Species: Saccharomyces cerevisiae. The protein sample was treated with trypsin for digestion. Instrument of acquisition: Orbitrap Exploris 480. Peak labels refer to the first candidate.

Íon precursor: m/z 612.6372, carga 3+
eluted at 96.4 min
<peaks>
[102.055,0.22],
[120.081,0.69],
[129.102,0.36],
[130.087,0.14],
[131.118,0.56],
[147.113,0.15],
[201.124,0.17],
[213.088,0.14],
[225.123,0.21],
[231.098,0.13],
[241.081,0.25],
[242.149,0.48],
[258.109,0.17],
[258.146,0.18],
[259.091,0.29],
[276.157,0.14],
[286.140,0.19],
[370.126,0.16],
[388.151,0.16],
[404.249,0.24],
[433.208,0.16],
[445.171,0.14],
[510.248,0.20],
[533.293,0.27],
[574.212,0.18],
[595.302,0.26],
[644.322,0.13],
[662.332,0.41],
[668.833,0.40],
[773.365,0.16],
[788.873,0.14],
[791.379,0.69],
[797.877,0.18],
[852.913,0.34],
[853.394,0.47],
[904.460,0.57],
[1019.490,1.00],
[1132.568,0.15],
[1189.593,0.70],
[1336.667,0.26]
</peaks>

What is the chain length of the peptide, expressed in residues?
It contains 15 residues.

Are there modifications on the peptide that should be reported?
No modification to report.

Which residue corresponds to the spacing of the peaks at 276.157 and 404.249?
Spacing 128.092 -> lysine (K), residue mass 128.095.

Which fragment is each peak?
147.113 y1 +K
276.157 y2 +E
404.249 y3 +K
533.293 y4 +E
662.332 y5 +E
791.379 y6 +E
904.460 y7 +L
1019.490 y8 +D
510.248 y8(2+)
1132.568 y9 +L
1189.593 y10 +G
595.302 y10(2+)
1336.667 y11 +F
668.833 y11(2+)
797.877 y13(2+) +EE
242.149 b2 +IQ
129.102 y1-H2O
130.087 y1-NH3
258.146 y2-H2O
644.322 y5-H2O
773.365 y6-H2O
788.873 y13-H2O(2+)
853.394 y14-NH3(2+)
225.123 b2-NH3
231.098 int. EE-CO
241.081 int. EE-H2O
258.109 int. QE
259.091 int. EE
286.140 int. GLD
433.208 int. FGLD
102.055 Imm-E
120.081 Imm-F

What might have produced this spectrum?
IQEEFGLDLEEEKEK
Conf.: 0.99